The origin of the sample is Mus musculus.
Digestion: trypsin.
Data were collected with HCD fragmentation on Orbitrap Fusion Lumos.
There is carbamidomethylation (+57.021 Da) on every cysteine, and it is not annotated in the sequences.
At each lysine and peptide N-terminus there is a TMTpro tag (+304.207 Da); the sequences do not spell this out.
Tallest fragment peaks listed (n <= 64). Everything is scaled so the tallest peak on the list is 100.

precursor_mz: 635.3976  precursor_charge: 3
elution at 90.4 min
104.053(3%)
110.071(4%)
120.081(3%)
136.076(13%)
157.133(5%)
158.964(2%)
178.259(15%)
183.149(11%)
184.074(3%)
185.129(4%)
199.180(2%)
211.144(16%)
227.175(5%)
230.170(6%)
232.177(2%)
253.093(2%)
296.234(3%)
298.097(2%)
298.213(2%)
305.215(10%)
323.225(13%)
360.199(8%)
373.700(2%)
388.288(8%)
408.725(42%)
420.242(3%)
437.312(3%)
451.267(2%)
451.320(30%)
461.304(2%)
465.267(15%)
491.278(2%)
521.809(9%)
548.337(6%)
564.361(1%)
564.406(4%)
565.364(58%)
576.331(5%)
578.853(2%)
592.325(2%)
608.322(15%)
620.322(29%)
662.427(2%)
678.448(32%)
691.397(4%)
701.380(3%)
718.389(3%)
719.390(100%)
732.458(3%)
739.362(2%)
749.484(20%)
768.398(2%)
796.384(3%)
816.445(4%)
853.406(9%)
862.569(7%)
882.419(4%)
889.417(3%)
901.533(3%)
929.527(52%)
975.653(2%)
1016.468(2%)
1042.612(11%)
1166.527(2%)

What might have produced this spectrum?
DAEVPIILAINK - near certain

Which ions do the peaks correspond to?
y1 (451.320); y2 (565.364); y3 (678.448); y4 (749.484); y5 (862.569); y6 (975.653); b1 (420.242); b2 (491.278); b3 (620.322); b4 (719.390); b5 (816.445); b6 (929.527); b7 (1042.612); y2-NH3 (548.337); y4-NH3 (732.458); b4-H2O (701.380); a3 (592.325); a4 (691.397); a6 (901.533); internal-LA-CO (157.133); internal-PI-CO (183.149); internal-LA (185.129); internal-II-CO (199.180); internal-PI (211.144); internal-II (227.175); internal-ILA (298.213); internal-PIIL (437.312); intact tag (305.215)

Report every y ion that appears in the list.
y1, y2, y3, y4, y5 and y6.

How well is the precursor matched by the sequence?
The calculated m/z comes out at 635.3953, for an error of +3.7 ppm.

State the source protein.
Translation initiation factor IF-2, mitochondrial (Mtif2, Q91YJ5), residues 278 to 289.

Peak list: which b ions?
b1, b2, b3, b4, b5, b6 and b7.